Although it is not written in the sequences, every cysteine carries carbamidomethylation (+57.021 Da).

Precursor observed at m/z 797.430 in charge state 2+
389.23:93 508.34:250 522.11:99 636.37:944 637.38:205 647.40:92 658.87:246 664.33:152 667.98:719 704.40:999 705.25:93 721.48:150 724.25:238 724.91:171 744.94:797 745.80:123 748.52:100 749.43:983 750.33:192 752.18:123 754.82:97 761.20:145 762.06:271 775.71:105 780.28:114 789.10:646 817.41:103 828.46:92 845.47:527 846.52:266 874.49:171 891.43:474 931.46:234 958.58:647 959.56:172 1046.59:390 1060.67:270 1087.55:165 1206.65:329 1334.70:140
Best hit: RHNIDIPTLCNLK, firm, 99%
Modifications: only the fixed ones; Chemical formula: C68H116N22O20S; Share of listed intensity explained: 45%; Backbone bonds with an ion: 6 of 12; Neutral mass: 1592.845 Da; Residues whose order the peaks leave open: R1-D5, C10-N11, L12-K13
Annotated peaks:
ion	m/z
y5+	647.40
y6+	748.52
y7+	845.47
y8+	958.58
b5+	636.37
b6+	749.43
b7+	846.52
b9+	1060.67
b11+	1334.70
b11++	667.98
a6+	721.48
b7-H2O+ or y7-NH3+	828.46
b5+ 13C	637.38
b6+ 13C	750.33
y8+ 13C	959.56

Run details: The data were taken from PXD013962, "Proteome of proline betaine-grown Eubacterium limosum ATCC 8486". The sample comes from Eubacterium limosum. Sample details: strain: ATCC 8486; material: cells; medium: defined medium with 50 mM proline betaine; treatment: growth substrate proline betaine. Digested with trypsin. Source instrument: Orbitrap Fusion. Fragment m/z values are accurate only to about 0.5.